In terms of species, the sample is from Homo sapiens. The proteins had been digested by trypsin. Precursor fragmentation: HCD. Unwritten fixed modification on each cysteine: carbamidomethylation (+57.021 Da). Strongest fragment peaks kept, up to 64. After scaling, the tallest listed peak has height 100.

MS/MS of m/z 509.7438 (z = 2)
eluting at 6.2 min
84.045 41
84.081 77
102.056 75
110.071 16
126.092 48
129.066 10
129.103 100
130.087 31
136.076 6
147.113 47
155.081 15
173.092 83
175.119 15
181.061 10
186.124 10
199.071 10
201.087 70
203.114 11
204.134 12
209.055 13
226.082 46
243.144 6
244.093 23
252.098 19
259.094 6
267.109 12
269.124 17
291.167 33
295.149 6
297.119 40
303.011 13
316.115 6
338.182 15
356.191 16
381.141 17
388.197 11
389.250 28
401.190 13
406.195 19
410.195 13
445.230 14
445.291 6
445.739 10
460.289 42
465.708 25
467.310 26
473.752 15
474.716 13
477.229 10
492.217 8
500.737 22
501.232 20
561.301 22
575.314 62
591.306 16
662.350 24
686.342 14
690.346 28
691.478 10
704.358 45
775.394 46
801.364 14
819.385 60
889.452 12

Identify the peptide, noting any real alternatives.
ENAEDAGGKK [99%]

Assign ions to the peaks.
84.045: immonium E-18, 84.081: immonium K-17, 102.056: a1, 129.103: y1-18, 130.087: y1-17, 147.113: y1, 226.082: b2-18, 243.144: int GGK, 244.093: b2, 297.119: b3-18, 316.115: int AED, 388.197: y8(2+), 389.250: y4, 460.289: y5, 500.737: precursor-18(2+), 501.232: precursor-17(2+), 575.314: y6, 686.342: y7-18, 704.358: y7, 775.394: y8

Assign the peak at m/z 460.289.
The ion at m/z 460.289 is y5, corresponding to the last 5 residues (AGGKK), charge 1+.

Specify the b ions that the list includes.
b2.

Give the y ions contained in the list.
y1, y4, y5, y6, y7 and y8.

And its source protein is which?
[F-actin]-monooxygenase MICAL1 (MICAL1, Q8TDZ2), residues 649 to 658.